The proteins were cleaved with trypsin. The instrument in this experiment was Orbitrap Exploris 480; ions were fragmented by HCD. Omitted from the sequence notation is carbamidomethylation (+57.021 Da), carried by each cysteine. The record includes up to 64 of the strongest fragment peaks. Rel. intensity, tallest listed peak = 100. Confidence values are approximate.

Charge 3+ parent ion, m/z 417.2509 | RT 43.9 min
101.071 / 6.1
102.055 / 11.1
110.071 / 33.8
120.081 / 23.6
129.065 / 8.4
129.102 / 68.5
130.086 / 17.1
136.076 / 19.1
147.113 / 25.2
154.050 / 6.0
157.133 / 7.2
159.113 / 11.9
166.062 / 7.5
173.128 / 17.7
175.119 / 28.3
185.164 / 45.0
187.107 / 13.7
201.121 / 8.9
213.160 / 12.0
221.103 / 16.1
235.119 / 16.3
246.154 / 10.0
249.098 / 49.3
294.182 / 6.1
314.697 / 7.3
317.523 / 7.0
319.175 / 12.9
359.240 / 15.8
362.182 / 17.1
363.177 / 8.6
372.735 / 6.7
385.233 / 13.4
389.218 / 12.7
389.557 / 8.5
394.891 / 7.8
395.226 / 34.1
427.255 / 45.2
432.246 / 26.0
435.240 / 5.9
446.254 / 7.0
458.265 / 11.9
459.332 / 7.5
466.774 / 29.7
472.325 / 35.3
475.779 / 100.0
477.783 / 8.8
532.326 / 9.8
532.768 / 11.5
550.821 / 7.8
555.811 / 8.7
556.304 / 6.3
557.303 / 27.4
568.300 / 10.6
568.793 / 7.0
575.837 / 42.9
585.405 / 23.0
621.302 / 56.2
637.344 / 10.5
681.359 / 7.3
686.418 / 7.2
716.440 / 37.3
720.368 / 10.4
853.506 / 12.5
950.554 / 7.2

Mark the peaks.
175.119 [y1]; 716.440 [y7]; 853.506 [y8]; 427.255 [y8(2+)]; 950.554 [y9]; 475.779 [y9(2+)]; 317.523 [y9(3+)]; 532.326 [y10(2+)]; 575.837 [y11(2+)]; 187.107 [b2]; 466.774 [y9-H2O(2+)]; 159.113 [a2]; 110.071 [imm. H]

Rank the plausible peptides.
VSLPHGTGKVVR, 99%